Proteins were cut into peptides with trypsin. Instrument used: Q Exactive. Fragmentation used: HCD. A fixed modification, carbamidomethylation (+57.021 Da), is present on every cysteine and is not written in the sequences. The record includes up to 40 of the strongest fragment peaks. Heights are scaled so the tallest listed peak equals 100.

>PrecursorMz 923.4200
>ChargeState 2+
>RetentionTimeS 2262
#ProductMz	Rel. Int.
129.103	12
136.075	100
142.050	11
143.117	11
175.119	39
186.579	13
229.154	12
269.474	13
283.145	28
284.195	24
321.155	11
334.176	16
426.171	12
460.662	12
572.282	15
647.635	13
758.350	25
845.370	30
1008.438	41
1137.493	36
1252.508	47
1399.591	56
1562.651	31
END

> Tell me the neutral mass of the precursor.
Subtract 1.00728 from the m/z and multiply the result by 2: 1844.825 Da.

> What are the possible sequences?
LGIYFDEYSGESFYR [near certain]

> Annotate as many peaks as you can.
imm Y at 136.075, y11 at 1399.591, y10 at 1252.508, y8 at 1008.438, y1 at 175.119, y9 at 1137.493, y12 at 1562.651, y7 at 845.370, y6 at 758.350, b3 at 284.195, int. GIY at 334.176, y4 at 572.282, y2-NH3 at 321.155, a2 at 143.117

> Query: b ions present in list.
b3.